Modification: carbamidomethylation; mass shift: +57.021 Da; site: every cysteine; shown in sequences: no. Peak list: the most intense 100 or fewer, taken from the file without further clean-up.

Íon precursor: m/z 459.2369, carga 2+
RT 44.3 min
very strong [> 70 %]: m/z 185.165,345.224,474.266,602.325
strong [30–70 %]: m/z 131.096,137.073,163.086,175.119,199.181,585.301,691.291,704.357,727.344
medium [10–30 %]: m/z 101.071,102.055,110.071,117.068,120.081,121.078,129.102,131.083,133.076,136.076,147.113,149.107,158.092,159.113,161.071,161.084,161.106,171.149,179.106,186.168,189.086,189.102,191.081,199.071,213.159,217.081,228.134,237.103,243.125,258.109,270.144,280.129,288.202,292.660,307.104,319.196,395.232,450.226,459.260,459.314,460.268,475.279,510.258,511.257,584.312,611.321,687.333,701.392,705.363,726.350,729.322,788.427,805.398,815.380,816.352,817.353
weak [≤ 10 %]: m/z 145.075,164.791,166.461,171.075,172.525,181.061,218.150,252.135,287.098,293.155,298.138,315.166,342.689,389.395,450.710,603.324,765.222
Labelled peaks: Q immonium (101.071) | a1 (102.055) | y1-NH3 (158.092) | y1 (175.119) | a2 (189.086) | b2-H2O (199.071) | b2 (217.081) | y2 (288.202) | y5-H2O^2 (292.660) | y5-NH3^2 (293.155) | b3-H2O (298.138) | internal-SVQ (315.166) | y6-NH3^2 (342.689) | y3 (345.224) | y4 (474.266) | y5-H2O (584.312) | y5-NH3 (585.301) | y5 (602.325) | y5 13C (603.324) | y6 (701.392) | y7 (788.427)
Rank 1: ESVQEGIR
Chance of being right: 99%
Alternative assignments: none
Modifications: none
Theoretical neutral mass: 916.4614 Da
Mass error: -2.4 ppm
Explained intensity: 33%
Backbone bonds with an ion: 7 of 7
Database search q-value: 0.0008
Protein's organism: Physcomitrium patens
Residues whose order the peaks leave open: none

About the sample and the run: Material from Physcomitrium patens was analysed. Sample conditions: material: protonema; treatment: low light; mixed genotypes: wild type background (plastid roGFP2 sensor line) and gr1 knockout. The protease here was trypsin. Spectra from Q Exactive, fragmentation method HCD.